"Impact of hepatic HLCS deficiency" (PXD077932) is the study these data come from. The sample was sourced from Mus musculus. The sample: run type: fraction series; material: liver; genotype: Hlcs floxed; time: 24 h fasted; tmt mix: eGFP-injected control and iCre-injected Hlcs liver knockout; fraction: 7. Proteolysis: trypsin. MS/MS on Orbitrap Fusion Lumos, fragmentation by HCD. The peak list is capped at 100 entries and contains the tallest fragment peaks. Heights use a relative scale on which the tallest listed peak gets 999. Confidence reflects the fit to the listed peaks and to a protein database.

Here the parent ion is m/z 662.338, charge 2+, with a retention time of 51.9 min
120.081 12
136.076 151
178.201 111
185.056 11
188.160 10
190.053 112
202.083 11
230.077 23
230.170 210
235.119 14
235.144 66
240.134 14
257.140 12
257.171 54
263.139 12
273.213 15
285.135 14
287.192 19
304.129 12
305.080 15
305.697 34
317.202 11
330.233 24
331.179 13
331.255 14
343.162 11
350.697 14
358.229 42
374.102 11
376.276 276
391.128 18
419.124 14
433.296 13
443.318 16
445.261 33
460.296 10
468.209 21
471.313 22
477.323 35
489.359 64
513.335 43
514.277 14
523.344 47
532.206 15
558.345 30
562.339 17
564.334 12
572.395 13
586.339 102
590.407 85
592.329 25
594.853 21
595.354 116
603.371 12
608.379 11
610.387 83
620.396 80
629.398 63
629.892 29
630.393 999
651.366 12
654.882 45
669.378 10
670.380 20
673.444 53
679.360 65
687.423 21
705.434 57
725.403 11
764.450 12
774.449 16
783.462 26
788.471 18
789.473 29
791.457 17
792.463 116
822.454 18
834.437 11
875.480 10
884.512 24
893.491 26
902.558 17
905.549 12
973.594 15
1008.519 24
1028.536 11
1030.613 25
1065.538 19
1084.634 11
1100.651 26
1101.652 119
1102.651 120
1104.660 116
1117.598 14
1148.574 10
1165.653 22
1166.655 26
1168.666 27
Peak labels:
376.276	y1
230.170	tag ion
792.463	y5
190.053	b1
590.407	y3
489.359	y2
705.434	y4
468.209	b4-CH4SO
687.423	y4-H2O
391.128	a3
774.449	y5-H2O
305.080	b2
532.206	b4
1117.598	y8-NH3
419.124	b3
572.395	y3-H2O
905.549	y6
Potential peptides: {"[+42.0106]-M[+15.9949]DNLSDTLK[+229.1629]": "99%"}
PTMs: acetylation on the N-terminus, oxidation on M1 and a TMT 6/10/11-plex tag on K9
Monoisotopic mass: 1322.6591 Da
Order taken from the database: none